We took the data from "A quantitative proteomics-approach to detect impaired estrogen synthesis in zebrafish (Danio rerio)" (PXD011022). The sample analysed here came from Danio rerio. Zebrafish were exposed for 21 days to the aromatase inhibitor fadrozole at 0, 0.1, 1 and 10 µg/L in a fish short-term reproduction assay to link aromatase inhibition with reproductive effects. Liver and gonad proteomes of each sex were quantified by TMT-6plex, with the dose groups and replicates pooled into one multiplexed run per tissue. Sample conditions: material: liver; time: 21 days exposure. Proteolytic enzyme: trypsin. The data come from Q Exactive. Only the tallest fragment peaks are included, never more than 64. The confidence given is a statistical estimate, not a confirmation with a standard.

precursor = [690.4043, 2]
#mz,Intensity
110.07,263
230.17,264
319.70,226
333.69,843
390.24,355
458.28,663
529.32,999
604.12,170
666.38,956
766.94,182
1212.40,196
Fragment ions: 458.28 = b2 +[+229.1629]-LD; 529.32 = b3 +A; 666.38 = b4 +H; 390.24 = b5++ +L; 110.07 = imm H; 230.17 = tag ion
Putative peptide: [+229.1629]-LDAHLVLEQL
Probability: 80%
Measured neutral mass: 1378.794 Da